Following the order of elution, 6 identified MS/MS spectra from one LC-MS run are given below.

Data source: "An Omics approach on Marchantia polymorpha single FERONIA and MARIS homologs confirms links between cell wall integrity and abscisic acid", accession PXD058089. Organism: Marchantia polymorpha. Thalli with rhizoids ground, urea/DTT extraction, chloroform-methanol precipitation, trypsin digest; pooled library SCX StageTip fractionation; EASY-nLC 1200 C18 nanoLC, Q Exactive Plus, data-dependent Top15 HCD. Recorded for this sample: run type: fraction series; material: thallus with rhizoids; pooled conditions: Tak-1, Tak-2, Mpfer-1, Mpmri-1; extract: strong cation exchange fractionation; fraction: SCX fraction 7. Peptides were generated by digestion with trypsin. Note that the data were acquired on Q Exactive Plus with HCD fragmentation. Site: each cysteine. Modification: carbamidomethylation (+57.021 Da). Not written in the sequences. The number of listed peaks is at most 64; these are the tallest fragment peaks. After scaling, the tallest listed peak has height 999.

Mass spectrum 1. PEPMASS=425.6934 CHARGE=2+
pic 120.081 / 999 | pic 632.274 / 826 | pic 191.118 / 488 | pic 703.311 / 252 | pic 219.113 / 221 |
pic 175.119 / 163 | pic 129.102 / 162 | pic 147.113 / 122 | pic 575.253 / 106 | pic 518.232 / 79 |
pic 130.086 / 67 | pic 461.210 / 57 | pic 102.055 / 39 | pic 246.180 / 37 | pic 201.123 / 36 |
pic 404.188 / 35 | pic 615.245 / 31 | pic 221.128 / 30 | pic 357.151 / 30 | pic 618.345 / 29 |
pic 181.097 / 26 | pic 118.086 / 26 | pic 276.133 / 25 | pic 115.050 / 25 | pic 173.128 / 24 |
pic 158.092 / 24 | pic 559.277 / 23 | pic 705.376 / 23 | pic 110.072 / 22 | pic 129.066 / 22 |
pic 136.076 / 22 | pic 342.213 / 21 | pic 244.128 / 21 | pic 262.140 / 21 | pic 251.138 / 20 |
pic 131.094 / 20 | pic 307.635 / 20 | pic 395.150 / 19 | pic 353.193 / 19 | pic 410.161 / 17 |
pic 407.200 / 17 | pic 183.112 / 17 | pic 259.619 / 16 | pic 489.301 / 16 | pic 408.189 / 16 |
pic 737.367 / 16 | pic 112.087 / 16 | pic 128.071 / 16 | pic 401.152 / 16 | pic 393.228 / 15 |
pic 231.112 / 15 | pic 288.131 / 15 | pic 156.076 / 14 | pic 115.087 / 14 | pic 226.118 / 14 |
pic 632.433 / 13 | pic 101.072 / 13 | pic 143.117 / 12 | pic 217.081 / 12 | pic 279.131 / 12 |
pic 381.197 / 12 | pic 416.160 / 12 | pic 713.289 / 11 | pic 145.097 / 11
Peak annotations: 175.119 y1 +R, 404.188 y4 +GGD, 461.210 y5 +G, 231.112 y5^2+, 518.232 y6 +G, 259.619 y6^2+, 575.253 y7 +G, 288.131 y7^2+, 632.274 y8 +G, 703.311 y9 +A, 219.113 b2 +FA, 276.133 b3 +G, 158.092 y1-17, 615.245 y8-17, 307.635 y8-18^2+, 191.118 a2, 101.072 int. AG-28, 115.050 int. GG, 129.066 int. AG, 112.087 imm(R-17), 120.081 imm(F)
Rank 1: FAGGGGGGDR - 0.99

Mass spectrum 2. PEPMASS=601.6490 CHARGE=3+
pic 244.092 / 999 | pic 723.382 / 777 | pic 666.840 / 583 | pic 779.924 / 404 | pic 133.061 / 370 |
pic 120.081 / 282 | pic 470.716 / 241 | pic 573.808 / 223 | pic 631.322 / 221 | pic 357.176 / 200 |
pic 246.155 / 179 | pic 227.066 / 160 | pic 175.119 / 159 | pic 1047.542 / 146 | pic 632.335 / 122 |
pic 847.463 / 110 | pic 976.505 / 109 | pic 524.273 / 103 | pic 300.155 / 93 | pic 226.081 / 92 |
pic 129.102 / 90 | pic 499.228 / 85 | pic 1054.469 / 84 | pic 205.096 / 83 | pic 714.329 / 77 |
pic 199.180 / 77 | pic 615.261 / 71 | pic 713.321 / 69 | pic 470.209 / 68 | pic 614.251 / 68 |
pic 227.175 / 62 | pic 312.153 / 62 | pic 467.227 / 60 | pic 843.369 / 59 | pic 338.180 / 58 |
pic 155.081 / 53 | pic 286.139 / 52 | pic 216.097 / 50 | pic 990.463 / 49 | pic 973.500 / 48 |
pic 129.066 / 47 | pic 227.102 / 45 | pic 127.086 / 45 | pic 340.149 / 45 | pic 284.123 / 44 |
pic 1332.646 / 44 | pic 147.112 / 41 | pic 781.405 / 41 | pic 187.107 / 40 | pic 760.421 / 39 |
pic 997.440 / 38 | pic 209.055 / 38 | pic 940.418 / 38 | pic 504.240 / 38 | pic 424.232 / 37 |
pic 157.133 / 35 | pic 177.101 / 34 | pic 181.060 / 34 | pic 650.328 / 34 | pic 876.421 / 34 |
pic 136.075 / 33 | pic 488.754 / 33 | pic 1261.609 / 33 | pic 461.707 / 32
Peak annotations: 175.119 y1 +R, 246.155 y2 +A, 504.240 y4 +EE, 632.335 y5 +K, 847.463 y7 +SK, 424.232 y7^2+, 976.505 y8 +E, 488.754 y8^2+, 1047.542 y9 +A, 524.273 y9^2+, 573.808 y10^2+ +V, 631.322 y11^2+ +D, 666.840 y12^2+ +A, 723.382 y13^2+ +L, 779.924 y14^2+ +I, 244.092 b2 +DQ, 357.176 b3 +I, 226.081 b2-18, 227.066 b2-17, 340.149 b3-17, 216.097 a2, 199.180 int. IL-28, 227.175 int. IL, 286.139 int. ADV, 300.155 int. LAD
Rank 1: DQILADVAESKKEEAR with an M+1 precursor - 0.99

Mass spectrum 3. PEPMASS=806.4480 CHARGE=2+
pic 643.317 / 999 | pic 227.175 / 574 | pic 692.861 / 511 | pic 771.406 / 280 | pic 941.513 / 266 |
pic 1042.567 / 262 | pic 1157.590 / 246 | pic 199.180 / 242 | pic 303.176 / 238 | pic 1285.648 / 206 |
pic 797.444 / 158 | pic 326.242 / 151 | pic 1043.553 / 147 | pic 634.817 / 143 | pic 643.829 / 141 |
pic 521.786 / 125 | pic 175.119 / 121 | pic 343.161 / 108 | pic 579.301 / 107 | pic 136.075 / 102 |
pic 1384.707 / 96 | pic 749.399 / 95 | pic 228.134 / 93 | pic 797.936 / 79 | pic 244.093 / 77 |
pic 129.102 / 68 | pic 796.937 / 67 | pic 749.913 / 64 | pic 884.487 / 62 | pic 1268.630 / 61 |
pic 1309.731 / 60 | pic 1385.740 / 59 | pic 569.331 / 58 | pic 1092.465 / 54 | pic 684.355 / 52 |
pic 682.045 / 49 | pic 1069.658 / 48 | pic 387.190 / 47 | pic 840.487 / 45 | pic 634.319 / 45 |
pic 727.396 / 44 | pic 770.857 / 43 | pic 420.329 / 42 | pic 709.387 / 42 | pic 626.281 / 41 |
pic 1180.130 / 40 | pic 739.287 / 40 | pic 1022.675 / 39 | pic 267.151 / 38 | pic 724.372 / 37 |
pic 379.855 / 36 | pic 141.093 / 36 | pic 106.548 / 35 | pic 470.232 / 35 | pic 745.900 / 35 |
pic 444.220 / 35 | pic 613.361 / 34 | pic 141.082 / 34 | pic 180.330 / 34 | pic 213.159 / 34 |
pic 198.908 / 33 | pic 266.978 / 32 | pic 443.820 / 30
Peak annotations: 175.119 y1 +R, 303.176 y2 +Q, 643.317 y5 +PNE, 771.406 y6 +K, 884.487 y7 +L, 941.513 y8 +G, 1042.567 y9 +T, 521.786 y9^2+, 1157.590 y10 +D, 579.301 y10^2+, 1285.648 y11 +Q, 1384.707 y12 +V, 692.861 y12^2+, 749.399 y13^2+ +L, 227.175 b2 +LL, 326.242 b3 +V, 569.331 b5 +QD, 727.396 b7 +TG, 840.487 b8 +L, 626.281 y5-17, 1268.630 y11-17, 634.319 y11-18^2+, 634.817 y11-17^2+, 684.355 y12-17^2+, 709.387 b7-18, 199.180 a2, 796.937 precursor-18^2+, 797.444 precursor-17^2+, 213.159 int. LV, 228.134 int. VQ, 244.093 int. QD, 343.161 int. VQD
Rank 1: LLVQDTGLKPNEQR with an M+1 precursor - 0.99

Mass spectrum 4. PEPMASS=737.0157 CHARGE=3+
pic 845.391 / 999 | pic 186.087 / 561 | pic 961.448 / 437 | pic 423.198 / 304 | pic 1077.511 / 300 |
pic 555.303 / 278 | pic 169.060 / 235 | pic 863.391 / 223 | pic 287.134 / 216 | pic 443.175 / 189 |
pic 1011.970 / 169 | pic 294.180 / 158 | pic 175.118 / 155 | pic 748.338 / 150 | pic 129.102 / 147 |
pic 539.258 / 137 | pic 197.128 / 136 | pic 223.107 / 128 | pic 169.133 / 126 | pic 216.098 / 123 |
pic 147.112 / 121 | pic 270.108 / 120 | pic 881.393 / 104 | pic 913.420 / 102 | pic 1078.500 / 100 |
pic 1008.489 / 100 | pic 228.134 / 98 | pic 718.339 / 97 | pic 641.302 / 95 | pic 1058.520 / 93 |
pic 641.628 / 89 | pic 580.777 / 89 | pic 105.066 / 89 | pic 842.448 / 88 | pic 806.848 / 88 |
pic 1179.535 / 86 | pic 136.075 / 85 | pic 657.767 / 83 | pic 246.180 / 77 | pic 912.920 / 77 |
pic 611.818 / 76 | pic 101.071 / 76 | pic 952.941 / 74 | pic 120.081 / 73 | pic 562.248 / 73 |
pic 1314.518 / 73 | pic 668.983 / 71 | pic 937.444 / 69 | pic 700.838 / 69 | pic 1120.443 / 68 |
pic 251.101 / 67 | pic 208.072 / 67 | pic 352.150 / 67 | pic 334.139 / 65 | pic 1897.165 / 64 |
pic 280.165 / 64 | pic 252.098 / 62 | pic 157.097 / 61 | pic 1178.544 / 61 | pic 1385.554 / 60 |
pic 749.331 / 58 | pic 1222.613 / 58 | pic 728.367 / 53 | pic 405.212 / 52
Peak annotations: 175.118 y1 +R, 748.338 y7, 845.391 y8 +P, 423.198 y8^2+, 1120.443 y10 +CD, 1314.518 y12 +GH, 657.767 y12^2+, 1385.554 y13 +A, 806.848 y15^2+ +NL, 863.391 y16^2+ +L, 912.920 y17^2+ +V, 961.448 y18^2+ +P, 641.302 y18^3+, 1011.970 y19^2+ +T, 186.087 b2 +GQ, 287.134 b3 +T, 952.941 y18-17^2+, 169.060 b2-17, 270.108 b3-17, 169.133 int. PV-28, 197.128 int. PV, 228.134 int. LN, 101.071 imm(Q), 913.420 y17^2+ 13C
Rank 1: GQTPVLNLAGHCDPPSGTCAR with an M+1 precursor - 0.99

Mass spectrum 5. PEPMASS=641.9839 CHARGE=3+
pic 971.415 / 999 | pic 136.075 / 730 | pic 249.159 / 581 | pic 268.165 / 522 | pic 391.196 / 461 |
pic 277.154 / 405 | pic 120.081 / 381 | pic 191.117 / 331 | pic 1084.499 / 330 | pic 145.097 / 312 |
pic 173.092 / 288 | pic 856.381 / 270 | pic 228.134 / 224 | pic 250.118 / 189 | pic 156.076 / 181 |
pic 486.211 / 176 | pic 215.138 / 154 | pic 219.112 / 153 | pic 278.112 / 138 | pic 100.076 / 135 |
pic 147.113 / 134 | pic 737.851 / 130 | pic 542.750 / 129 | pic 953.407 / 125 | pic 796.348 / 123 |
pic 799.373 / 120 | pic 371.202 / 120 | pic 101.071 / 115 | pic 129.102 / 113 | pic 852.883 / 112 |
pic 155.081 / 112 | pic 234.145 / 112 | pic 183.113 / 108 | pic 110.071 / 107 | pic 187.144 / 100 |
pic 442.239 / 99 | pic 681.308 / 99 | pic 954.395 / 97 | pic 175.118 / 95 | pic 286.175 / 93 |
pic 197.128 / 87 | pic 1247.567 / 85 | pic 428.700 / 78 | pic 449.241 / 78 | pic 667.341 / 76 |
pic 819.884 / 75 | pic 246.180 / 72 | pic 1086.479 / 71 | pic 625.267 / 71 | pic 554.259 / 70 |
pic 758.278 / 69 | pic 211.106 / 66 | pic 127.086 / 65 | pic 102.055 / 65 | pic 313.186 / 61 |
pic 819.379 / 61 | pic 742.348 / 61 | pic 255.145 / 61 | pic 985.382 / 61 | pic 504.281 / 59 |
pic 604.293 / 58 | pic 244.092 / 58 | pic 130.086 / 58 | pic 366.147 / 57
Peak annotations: 147.113 y1 +K, 234.145 y2 +S, 371.202 y3 +H, 442.239 y4 +A, 742.348 y7 +GNE, 799.373 y8 +G, 856.381 y9 +G, 428.700 y9^2+, 971.415 y10 +N[Deamidated], 486.211 y10^2+, 1084.499 y11 +L, 542.750 y11^2+, 1247.567 y12 +Y, 681.308 y13^2+ +N, 737.851 y14^2+ +L, 819.379 y15^2+ +Y, 173.092 b2 +AT, 286.175 b3 +L, 449.241 b4 +Y, 129.102 y1-18, 130.086 y1-17, 554.259 y5-17, 953.407 y10-18, 954.395 y10-17, 155.081 b2-18, 268.165 b3-18, 145.097 a2, 187.144 int. TL-28, 197.128 int. TL-18, 215.138 int. TL, 228.134 int. LN, 244.092 int. NE, 249.159 int. LY-28, 250.118 int. NY-28, 277.154 int. LY, 278.112 int. NY, 391.196 int. YLN, 504.281 int. LYLN, 102.055 imm(E), 110.071 imm(H), 136.075 imm(Y), 819.884 y15^2+ 13C
Rank 1: ATLYLNYLN[Deamidated]GGGNEAHSK with an M+1 precursor - 0.90

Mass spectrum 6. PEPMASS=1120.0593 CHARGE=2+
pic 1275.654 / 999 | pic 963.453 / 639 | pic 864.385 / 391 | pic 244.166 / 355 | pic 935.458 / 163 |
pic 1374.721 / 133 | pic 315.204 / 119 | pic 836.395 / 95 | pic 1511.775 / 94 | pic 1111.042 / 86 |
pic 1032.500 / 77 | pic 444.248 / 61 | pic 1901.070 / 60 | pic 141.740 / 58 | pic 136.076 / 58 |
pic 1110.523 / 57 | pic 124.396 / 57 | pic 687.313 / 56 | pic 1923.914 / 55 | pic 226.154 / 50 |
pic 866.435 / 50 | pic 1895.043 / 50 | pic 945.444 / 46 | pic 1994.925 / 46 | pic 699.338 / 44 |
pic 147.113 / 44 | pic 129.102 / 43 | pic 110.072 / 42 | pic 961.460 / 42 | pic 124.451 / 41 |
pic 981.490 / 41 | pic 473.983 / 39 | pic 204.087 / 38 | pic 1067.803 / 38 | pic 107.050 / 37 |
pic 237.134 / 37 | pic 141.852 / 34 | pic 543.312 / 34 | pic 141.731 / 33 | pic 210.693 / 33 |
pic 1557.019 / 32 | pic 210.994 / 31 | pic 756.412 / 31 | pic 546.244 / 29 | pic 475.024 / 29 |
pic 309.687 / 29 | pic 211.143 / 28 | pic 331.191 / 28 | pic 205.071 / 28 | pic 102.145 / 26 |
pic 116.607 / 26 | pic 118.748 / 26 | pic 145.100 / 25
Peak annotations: 147.113 y1 +K, 244.166 y2 +P, 315.204 y3 +A, 444.248 y4 +E, 543.312 y5 +V, 1275.654 y13, 1374.721 y14 +V, 1511.775 y15 +H, 866.435 y17^2+ +GY, 981.490 y19^2+ +TE, 864.385 b7, 963.453 b8 +V, 1923.914 b18, 1994.925 b19 +A, 129.102 y1-18, 226.154 y2-18, 945.444 b8-18, 836.395 a7, 935.458 a8, 1111.042 precursor-17^2+, 237.134 int. HV, 110.072 imm(H), 136.076 imm(Y)
Rank 1: LYTEGYHVPAGATYTAVEAPK with an M+1 precursor - 0.99